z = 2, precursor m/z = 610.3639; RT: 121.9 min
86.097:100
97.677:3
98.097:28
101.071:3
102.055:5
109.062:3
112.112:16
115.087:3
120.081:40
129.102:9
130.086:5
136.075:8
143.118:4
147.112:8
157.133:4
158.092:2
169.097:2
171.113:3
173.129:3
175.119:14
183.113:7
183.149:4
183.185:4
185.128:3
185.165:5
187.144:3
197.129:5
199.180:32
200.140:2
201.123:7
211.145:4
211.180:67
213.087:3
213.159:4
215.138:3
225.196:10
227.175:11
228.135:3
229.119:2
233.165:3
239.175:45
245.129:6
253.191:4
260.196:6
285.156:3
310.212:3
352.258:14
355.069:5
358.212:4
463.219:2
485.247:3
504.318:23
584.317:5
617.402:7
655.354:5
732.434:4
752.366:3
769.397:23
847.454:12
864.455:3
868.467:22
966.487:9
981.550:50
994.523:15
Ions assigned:
y1 +R	175.119
y3 +YF	485.247
y4 +V	584.317
y5 +A	655.354
y6 +N	769.397
y7 +V	868.467
y8 +L	981.550
b2 +[Delta:H(2)C(2)]-LV	239.175
b3 +L	352.258
y1-NH3	158.092
y6-NH3	752.366
a1	112.112
a2	211.180
int(AV-CO)	143.118
int(AV)	171.113
int(VL-CO)	185.165
int(VL)	213.159
int(VNA)	285.156
imm. L/I	86.097
imm. F	120.081
imm. Y	136.075
Best match: [Delta:H(2)C(2)]-LVLVNAVYFR
Match probability: 80%
Lower-ranked matches: anything else - 20%

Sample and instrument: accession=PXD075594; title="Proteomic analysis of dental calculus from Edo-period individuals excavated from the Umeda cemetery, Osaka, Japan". The sample comes from Homo sapiens. The sample: material: dental calculus (archaeological). For digestion, trypsin was used. Tandem mass spectra were obtained on Q Exactive Plus by means of HCD fragmentation.